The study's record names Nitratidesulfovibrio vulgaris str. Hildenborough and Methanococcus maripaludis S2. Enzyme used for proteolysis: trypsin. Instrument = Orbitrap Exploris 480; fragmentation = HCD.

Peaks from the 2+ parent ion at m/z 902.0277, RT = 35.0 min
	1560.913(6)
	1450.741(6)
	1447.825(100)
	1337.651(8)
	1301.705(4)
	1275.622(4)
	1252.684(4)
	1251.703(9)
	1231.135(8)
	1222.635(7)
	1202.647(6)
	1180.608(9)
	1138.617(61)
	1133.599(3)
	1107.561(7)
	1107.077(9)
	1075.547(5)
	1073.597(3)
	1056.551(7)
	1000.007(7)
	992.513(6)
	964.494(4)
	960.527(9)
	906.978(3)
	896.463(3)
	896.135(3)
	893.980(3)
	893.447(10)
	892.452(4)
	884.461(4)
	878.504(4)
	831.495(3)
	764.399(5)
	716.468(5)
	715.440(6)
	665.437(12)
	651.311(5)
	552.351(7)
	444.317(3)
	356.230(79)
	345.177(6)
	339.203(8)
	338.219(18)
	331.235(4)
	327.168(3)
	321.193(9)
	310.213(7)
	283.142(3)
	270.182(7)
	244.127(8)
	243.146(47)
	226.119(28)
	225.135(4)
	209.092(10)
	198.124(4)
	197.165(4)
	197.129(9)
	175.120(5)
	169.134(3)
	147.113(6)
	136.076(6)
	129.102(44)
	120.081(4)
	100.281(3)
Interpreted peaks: y(1)-H2O = 129.102, immonium Y = 136.076, y(1) = 147.113, internal PV-CO = 169.134, internal PV = 197.129, b(2)-H2O = 225.135, b(2)-NH3 = 226.119, b(2) = 243.146, internal IPV = 310.213, b(3)-H2O = 338.219, b(3)-NH3 = 339.203, b(3) = 356.230, b(5) = 552.351, b(6) = 665.437, y(7) = 715.440, y(8) = 878.504, y(10) = 1138.617, y(11) = 1251.703, y(13) = 1447.825, y(14) = 1560.913
Candidate: NKIPVIPYYGGILEVK (99%)
Modified residues: none; Elemental formula: C87H139N19O22; Precursor error: +3.7 ppm; Explained intensity: 66%; Bonds covered: 7 of 15; Species: Methanococcus maripaludis; Precursor neutral mass: 1802.041 Da; Order not shown by the fragments: N1-K2, P4-V5, P7-Y8, G10-V15
Further peaks fit a co-eluting peptide: DKTFTIADYAKLDFDEDSGKIALK [z=3] - y(3) = 331.235, b(3) = 345.177, y(4) = 444.317, y(7) = 716.468, y(8) = 831.495, y(11) = 1222.635, y(13) = 1450.741